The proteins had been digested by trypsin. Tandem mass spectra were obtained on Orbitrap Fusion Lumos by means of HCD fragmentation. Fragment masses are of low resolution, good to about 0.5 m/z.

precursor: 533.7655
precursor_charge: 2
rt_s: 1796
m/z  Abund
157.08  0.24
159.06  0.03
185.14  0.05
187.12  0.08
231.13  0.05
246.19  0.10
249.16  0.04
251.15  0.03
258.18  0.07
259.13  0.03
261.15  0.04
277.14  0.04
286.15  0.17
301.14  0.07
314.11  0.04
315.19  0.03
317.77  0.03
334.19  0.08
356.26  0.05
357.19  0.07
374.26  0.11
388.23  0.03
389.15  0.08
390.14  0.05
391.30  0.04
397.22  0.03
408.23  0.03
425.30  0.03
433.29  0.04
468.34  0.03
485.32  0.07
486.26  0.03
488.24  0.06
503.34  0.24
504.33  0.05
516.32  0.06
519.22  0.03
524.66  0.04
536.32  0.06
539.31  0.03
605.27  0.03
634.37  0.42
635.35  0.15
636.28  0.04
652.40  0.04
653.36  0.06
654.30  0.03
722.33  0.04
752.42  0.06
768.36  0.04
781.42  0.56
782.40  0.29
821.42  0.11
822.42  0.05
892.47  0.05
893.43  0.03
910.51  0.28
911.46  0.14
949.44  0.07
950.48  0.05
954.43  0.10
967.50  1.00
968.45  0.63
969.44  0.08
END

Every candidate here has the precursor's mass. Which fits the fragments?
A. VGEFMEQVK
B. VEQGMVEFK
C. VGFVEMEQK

A: VGEFMEQVK.

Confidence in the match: very strong
Ions assigned:
- y_2, 246.19
- y_3, 374.26
- y_4, 503.34
- y_5, 634.37
- y_6, 781.42
- y_7, 910.51
- y_8, 967.50
- b_2, 157.08
- b_3, 286.15
- b_4, 433.29
- b_7, 821.42
- y_3-H2O, 356.26
- y_4-H2O, 485.32
- y_8-H2O, 949.44
- a_3, 258.18
- a_5, 536.32
- y_4 M+1, 504.33
- y_5 M+1, 635.35
- y_6 M+1, 782.40
- b_7 M+1, 822.42
- y_7 M+1, 911.46
- y_8 M+1, 968.45